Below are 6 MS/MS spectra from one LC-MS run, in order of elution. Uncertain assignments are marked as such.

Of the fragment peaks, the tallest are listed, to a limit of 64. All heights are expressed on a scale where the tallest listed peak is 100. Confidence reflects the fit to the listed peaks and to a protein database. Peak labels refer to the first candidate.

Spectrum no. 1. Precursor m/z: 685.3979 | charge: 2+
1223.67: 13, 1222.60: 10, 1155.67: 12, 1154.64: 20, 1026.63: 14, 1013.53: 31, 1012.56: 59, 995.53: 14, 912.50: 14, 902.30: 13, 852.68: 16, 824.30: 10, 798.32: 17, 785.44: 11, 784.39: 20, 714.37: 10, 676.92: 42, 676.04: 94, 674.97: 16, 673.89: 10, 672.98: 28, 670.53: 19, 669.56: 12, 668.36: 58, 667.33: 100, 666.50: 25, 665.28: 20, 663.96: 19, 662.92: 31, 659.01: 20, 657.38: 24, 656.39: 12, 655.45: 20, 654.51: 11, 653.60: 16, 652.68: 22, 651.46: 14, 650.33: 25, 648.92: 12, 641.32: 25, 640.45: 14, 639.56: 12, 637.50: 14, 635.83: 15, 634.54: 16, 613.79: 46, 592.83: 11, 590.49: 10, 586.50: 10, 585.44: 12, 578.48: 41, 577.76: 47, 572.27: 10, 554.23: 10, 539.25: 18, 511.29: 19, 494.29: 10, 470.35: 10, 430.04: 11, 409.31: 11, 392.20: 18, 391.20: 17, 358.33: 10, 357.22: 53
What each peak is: [(676.04, "parent-H2O++"), (1012.56, "b10+"), (357.22, "y3+"), (577.76, "y11++"), (1013.53, "b10+ 13C"), (784.39, "y7+"), (655.45, "y6+"), (1154.64, "y11+"), (634.54, "y12++"), (995.53, "b10-NH3+"), (912.50, "y8+"), (1026.63, "y9+"), (1155.67, "y11+ 13C"), (585.44, "b6+"), (785.44, "y7+ 13C"), (358.33, "y3+ 13C"), (470.35, "y4+"), (714.37, "b7+"), (1222.60, "b12+")]
Peptide call: TLGANKENALPIK via the M+1 peak, probability 0.99
Calculated mass: 1367.7773 Da; Share of listed intensity explained: 34%; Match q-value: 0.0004

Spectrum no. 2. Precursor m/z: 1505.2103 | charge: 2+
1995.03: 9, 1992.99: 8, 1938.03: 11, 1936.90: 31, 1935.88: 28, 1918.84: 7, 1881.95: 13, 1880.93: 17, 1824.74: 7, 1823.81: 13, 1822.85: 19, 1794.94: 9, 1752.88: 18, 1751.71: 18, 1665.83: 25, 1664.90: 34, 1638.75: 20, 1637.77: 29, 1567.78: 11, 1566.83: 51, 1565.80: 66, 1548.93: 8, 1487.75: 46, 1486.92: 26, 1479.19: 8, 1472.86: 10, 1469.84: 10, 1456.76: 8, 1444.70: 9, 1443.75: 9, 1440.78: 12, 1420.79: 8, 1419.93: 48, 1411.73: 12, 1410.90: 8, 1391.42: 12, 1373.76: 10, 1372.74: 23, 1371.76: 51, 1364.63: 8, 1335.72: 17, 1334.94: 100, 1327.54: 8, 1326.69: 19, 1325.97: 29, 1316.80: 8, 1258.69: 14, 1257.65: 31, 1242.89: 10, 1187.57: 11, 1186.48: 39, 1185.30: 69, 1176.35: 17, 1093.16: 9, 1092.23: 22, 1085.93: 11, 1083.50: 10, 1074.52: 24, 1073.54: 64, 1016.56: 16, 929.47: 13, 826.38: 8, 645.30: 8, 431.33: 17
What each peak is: [(1334.94, "y27++"), (1185.30, "y24++"), (1565.80, "y16+"), (1073.54, "y11+"), (1566.83, "y16+ 13C"), (1371.76, "y14+"), (1419.93, "y29++"), (1664.90, "y17+"), (1936.90, "b20+ 13C"), (1257.65, "y13+"), (1637.77, "b17+"), (1935.88, "b20+"), (1665.83, "y17+ 13C"), (1074.52, "y11+ 13C"), (1372.74, "y14+ 13C"), (1092.23, "y22++"), (1638.75, "b17+ 13C"), (1326.69, "b14-H2O+"), (1822.85, "b19+"), (1752.88, "b18+ 13C"), (1751.71, "b18+"), (1880.93, "y19+"), (431.33, "y4+"), (1016.56, "y10+"), (1258.69, "y13+ 13C"), (1881.95, "y19+ 13C"), (929.47, "y9+"), (1823.81, "b19+ 13C"), (1391.42, "y28++"), (1242.89, "y25++"), (1995.03, "y20+"), (1444.70, "b15+ 13C"), (1443.75, "b15+"), (1992.99, "b21+"), (1410.90, "y29-H2O++"), (1548.93, "y16-NH3+"), (826.38, "b9+"), (645.30, "y6+"), (1918.84, "b20-NH3+")]
Peptide call: AVGLPSDADMGNSEVGHNALGSGQVVDQGAR via the M+1 peak, probability 0.95
Calculated mass: 3007.4054 Da; Share of listed intensity explained: 74%; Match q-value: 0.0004

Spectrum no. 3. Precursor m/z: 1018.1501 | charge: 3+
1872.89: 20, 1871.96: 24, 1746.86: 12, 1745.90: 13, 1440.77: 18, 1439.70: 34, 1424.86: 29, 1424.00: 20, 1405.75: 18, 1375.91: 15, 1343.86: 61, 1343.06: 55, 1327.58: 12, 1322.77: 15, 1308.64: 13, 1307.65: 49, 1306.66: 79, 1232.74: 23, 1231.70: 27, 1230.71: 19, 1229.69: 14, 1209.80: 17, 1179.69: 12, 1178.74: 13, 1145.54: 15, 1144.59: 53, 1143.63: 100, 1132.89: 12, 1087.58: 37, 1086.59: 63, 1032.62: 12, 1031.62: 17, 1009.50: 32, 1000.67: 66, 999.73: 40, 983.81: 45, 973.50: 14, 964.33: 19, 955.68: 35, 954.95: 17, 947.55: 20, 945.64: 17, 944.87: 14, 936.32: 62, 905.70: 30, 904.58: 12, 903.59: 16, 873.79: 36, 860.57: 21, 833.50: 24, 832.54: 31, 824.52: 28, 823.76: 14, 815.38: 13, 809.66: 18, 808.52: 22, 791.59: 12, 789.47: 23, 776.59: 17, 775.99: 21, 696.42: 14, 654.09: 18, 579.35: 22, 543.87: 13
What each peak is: [(1143.63, "y12+"), (1306.66, "y13+"), (1086.59, "y11+"), (1144.59, "y12+ 13C"), (1307.65, "y13+ 13C"), (983.81, "b19++"), (1087.58, "y11+ 13C"), (873.79, "b17++"), (789.47, "y8+"), (860.57, "y9+"), (775.99, "y15-H2O++"), (654.09, "y13++"), (1405.75, "y14+"), (954.95, "b18++"), (1745.90, "b17+"), (543.87, "y11++"), (1746.86, "b17+ 13C"), (1327.58, "b13+")]
Peptide call: VPGAAAKPEDEFDVGYVYGPEASNADVAGR via the M+1 peak, probability 0.90
Calculated mass: 3050.4258 Da; Share of listed intensity explained: 37%; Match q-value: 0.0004

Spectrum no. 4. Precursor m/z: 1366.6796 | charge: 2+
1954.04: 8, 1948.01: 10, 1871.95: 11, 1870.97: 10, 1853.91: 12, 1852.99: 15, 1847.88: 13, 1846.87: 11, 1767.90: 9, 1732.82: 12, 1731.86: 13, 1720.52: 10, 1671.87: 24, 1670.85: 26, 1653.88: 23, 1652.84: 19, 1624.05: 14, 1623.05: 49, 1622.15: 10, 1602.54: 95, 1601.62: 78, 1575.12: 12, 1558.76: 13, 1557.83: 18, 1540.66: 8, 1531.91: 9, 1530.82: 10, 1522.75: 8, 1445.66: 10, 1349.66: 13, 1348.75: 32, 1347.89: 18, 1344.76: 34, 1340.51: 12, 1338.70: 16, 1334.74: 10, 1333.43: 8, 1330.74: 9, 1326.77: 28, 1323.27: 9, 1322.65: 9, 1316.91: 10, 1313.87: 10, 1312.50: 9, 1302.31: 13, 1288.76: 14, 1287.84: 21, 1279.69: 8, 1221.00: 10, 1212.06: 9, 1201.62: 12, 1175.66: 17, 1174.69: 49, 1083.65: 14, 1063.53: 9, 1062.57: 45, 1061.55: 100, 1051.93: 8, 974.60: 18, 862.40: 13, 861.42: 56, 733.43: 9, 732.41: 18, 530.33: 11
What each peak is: [(1061.55, "y10+"), (861.42, "y8+"), (1174.69, "y11+"), (1062.57, "y10+ 13C"), (1670.85, "b15+"), (1671.87, "b15+ 13C"), (1653.88, "b15-NH3+"), (1287.84, "y12+"), (1652.84, "b15-H2O+"), (974.60, "y9+"), (732.41, "y7+"), (1557.83, "b14+"), (1175.66, "y11+ 13C"), (1852.99, "b17-H2O+"), (1288.76, "y12+ 13C"), (1731.86, "y16+"), (862.40, "y8+ 13C"), (1847.88, "y17+ 13C"), (1558.76, "b14+ 13C"), (1853.91, "b17-H2O+ 13C"), (1732.82, "y16+ 13C"), (1201.62, "b11+"), (1871.95, "b17+ 13C"), (1846.87, "y17+"), (530.33, "y5+"), (1316.91, "y24++"), (1948.01, "y18+"), (1870.97, "b17+"), (1530.82, "y14+"), (733.43, "y7+ 13C"), (1531.91, "y14+ 13C")]
Peptide call: VQVTVEQTDSNDQIISIESDVQAGR via the M+1 peak, probability 0.99
Calculated mass: 2730.3308 Da; Share of listed intensity explained: 52%; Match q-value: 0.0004

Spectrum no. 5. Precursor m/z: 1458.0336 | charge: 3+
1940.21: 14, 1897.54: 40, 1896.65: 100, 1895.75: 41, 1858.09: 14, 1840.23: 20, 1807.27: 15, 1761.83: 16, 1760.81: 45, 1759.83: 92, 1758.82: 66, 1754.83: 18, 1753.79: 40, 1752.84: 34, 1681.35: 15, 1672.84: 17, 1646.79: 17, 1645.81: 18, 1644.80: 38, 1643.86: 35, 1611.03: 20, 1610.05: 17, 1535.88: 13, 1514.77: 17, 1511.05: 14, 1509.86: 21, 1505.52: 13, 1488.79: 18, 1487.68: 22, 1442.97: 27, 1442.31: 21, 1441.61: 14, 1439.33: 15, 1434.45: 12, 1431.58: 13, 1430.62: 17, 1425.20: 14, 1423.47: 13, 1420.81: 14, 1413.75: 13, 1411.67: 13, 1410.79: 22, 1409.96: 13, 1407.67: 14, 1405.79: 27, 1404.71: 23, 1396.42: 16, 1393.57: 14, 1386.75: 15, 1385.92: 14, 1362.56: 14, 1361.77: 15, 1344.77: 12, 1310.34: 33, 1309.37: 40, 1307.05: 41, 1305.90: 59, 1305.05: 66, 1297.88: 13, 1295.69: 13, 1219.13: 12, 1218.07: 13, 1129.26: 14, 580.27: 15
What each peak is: [(1758.82, "y16+"), (1895.75, "y35++ or b35++"), (1309.37, "y24++"), (1753.79, "b16+ 13C"), (1644.80, "y15+ 13C"), (1643.86, "y15+"), (1752.84, "b16+"), (1404.71, "y12+"), (1487.68, "b13+"), (1509.86, "b29-H2O++"), (1488.79, "b13+ 13C"), (1430.62, "b12+"), (580.27, "b5+"), (1386.75, "y12-H2O+"), (1441.61, "y27++"), (1393.57, "y26++"), (1431.58, "b12+ 13C"), (1344.77, "y25++")]
Peptide call: VSFFVPFDM(ox)QESGPPAPVDSTLFVDPAAATDYYVLSYPGR via the M+3 peak, probability 0.75; VSFFVPFDM(ox)Q(deam)ESGPPAPVDSTLFVDPAAATDYYVLSYPGR via the M+2 peak, probability 0.10
Either deamidation, or the instrument picked a heavier isotope.

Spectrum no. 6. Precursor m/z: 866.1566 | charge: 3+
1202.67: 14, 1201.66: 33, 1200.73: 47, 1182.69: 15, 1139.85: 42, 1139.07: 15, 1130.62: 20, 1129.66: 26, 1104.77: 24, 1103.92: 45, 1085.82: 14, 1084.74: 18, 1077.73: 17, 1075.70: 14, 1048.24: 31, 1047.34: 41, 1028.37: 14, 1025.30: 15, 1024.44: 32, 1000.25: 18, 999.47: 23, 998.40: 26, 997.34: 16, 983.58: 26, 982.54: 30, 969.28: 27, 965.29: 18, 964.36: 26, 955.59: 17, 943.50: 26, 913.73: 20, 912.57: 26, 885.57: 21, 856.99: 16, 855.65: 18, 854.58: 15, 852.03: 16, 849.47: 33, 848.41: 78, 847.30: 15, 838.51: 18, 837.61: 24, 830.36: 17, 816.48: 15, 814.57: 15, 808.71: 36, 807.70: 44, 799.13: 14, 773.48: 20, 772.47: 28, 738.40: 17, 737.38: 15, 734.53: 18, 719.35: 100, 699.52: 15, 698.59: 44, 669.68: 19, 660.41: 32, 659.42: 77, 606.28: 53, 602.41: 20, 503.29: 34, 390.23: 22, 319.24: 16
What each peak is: [(659.42, "y7+"), (1200.73, "b11+"), (1103.92, "b21++"), (807.70, "y16++"), (698.59, "y14++"), (1047.34, "b20++"), (503.29, "y5+"), (1201.66, "b11+ 13C"), (660.41, "y7+ 13C"), (982.54, "b9+"), (772.47, "y8+"), (969.28, "b18++"), (964.36, "y19++"), (912.57, "b17++"), (1129.66, "b10+"), (390.23, "y4+"), (885.57, "y9+"), (1130.62, "b10+ 13C"), (602.41, "y6+"), (1084.74, "y21++"), (738.40, "b7-H2O+"), (319.24, "y3+"), (1182.69, "b11-H2O+"), (1139.07, "b22++"), (1028.37, "y20++")]
Peptide call: EQAVLQSLLFAGPDQLLLGVLAGSR via the M+1 peak, probability 0.99
Calculated mass: 2594.4432 Da; Share of listed intensity explained: 43%; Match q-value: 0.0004

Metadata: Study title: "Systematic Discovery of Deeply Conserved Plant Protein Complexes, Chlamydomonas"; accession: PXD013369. Species of origin: Chlamydomonas reinhardtii. Conditions of this sample: run type: fraction series; material: whole cells; fraction: 50. Cleavage enzyme: trypsin. Ion dissociation was performed by CID. MS2 resolution: low (0.5 m/z tolerance).